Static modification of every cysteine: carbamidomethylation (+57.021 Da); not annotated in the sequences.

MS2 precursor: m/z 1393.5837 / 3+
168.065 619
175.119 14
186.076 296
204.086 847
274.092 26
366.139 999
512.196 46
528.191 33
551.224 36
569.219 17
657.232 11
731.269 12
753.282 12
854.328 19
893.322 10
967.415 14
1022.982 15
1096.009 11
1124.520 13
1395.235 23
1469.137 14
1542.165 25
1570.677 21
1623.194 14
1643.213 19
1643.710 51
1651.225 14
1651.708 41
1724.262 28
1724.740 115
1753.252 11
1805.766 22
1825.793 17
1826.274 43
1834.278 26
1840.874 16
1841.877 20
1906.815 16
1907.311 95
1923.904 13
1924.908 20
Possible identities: unidentified
Measured neutral mass: 4177.729 Da

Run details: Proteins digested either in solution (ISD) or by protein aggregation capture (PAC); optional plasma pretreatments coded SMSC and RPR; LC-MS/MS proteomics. Peptides were produced with trypsin as the protease. Frag. method: HCD.